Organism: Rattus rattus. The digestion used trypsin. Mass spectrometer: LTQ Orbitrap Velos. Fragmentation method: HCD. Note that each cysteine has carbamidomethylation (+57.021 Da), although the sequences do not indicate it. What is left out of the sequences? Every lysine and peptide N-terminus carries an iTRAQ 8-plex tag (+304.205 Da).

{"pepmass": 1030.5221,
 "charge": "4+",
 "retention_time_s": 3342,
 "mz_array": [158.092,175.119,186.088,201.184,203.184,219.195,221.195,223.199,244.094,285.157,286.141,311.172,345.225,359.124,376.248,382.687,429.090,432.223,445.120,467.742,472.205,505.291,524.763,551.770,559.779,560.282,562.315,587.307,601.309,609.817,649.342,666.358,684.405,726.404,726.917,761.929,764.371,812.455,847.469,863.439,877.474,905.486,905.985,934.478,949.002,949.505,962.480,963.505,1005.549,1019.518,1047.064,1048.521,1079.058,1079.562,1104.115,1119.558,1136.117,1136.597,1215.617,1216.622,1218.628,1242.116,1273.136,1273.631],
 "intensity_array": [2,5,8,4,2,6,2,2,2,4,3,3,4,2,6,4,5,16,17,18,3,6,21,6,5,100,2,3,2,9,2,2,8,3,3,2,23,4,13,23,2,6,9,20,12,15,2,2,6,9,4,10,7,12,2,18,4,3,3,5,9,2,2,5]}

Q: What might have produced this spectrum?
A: AEGSDVANAVLDGADCIM[+15.9949]LSGETAKGDYPLEAVR
Confidence: almost certain
Other contenders: none in contention

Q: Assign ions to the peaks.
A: 158.09 -> y1-NH3, 175.12 -> y1, 244.09 -> int DGA, 285.16 -> int VAN, 286.14 -> int DVA, 345.23 -> y3, 359.12 -> int DGAD, 376.25 -> b1, 505.29 -> b2, 562.32 -> b3, 649.34 -> b4, 684.41 -> y6, 726.40 -> y10^2+, 726.92 -> y10^2+ isotope, 761.93 -> y11^2+, 764.37 -> b5, 812.46 -> y12^2+, 847.47 -> y7, 863.44 -> b6, 905.49 -> y14^2+, 905.99 -> y14^2+ isotope, 934.48 -> b7, 949.00 -> y15^2+, 949.51 -> y15^2+ isotope, 962.48 -> y8, 1005.55 -> y16^2+, 1019.52 -> y9, 1047.06 -> y17-CH4SO^2+, 1048.52 -> b8, 1079.06 -> y17^2+, 1079.56 -> y17^2+ isotope, 1119.56 -> b9, 1215.62 -> y19^2+, 1218.63 -> b10, 1273.14 -> y20^2+, 1273.63 -> y20^2+ isotope